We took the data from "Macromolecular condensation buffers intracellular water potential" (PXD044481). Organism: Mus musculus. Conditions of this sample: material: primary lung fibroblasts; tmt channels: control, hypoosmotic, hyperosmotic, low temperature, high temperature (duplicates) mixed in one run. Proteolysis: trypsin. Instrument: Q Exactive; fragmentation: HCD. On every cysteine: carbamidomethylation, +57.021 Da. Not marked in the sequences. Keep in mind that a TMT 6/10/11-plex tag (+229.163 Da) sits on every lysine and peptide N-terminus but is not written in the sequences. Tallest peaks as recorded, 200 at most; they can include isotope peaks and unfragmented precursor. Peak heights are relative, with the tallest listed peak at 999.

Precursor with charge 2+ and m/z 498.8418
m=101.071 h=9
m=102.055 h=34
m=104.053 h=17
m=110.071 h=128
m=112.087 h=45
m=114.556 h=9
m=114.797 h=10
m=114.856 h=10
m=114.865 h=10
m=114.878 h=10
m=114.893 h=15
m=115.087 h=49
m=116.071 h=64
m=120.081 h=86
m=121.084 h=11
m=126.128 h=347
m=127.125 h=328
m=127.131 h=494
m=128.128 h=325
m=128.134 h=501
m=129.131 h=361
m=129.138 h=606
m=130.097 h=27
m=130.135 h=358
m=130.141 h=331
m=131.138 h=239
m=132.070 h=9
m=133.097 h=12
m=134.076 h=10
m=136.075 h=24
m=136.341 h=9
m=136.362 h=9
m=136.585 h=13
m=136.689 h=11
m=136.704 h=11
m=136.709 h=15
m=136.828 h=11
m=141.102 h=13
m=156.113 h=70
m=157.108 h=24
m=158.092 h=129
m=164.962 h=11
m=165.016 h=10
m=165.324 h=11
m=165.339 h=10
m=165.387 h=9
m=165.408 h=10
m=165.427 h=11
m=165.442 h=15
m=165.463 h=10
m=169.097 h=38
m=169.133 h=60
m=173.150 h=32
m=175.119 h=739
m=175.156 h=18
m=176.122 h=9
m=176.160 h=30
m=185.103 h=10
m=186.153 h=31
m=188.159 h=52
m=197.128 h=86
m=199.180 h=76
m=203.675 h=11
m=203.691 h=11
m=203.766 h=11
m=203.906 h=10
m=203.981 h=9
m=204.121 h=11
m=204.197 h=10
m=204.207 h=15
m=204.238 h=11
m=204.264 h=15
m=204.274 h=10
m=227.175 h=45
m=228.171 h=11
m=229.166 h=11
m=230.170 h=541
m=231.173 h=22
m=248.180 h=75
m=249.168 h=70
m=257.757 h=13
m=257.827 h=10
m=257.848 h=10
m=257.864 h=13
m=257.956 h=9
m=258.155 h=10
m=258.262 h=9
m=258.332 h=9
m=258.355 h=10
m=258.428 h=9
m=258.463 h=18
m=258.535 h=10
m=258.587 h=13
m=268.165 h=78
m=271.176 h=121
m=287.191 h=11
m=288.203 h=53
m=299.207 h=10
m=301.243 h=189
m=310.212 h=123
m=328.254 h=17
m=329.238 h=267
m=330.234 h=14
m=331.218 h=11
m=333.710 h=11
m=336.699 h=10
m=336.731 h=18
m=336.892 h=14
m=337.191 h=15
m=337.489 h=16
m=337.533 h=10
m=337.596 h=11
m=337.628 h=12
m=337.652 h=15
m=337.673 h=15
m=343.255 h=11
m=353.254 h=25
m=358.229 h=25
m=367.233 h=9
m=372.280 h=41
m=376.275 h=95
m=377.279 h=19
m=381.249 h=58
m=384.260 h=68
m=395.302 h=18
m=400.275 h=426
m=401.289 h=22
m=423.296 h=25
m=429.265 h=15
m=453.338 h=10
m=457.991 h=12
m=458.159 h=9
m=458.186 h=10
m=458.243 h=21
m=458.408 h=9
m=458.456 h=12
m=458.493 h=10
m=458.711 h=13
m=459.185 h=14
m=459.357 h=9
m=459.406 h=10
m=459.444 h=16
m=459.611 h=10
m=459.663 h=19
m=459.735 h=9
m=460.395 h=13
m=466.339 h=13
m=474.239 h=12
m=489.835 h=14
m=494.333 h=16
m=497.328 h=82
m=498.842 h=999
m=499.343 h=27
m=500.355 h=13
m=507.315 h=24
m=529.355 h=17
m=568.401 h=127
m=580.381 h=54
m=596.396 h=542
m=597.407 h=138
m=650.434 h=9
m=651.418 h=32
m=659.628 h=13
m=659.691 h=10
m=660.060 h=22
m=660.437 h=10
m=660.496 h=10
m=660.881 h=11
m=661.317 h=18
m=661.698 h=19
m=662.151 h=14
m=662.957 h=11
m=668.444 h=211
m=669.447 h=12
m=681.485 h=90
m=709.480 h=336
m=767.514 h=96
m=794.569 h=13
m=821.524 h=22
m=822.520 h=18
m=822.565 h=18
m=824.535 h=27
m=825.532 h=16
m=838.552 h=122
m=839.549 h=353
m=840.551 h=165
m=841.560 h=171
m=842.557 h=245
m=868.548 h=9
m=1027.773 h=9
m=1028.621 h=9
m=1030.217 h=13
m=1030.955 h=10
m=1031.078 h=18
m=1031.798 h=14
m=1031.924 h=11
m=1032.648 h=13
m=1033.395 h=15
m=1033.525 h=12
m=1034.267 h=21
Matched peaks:
ion	m/z
y1 +R	175.12
y2 +I	288.20
y3 +L	401.29
y5 +PV	597.41
y5^2	299.21
y6 +A	668.44
b1 +V	329.24
b2 +A	400.28
b4 +PV	596.40
b5 +L	709.48
b6 +I	822.57
y1-H2O	157.11
y1-NH3	158.09
y2-NH3	271.18
y3-NH3	384.26
y5-NH3	580.38
y6-NH3	651.42
a1	301.24
a2	372.28
a4	568.40
a5	681.49
a6	794.57
precursor-H2O^2	489.84
precursor^2	498.84
int AP-CO	141.10
int AP	169.10
int PV-CO	169.13
int PV	197.13
int LI-CO	199.18
int LI	227.18
int APV	268.17
int PVL	310.21
int APVL	381.25
int PVLI	423.30
imm(R-NH3)	112.09
intact tag	230.17
reporter ion	126.13
reporter ion	127.13
reporter ion	127.13
reporter ion	128.13
reporter ion	128.13
reporter ion	129.13
reporter ion	129.14
reporter ion	130.14
reporter ion	130.14
reporter ion	131.14
y1 M+1	176.12
intact tag M+1	231.17
precursor^2 M+1	499.34
y6 M+1	669.45
Best hit: VAPVLIR
Match probability: 0.85
Mods: only the fixed ones; Elemental formula: C44[13C]4H86N11[15N]O10; Monoisotopic mass: 995.6694 Da; Matched intensity: 72%; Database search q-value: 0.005; Measured neutral mass: 995.669 Da; Residues the ladder does not order: P3-V4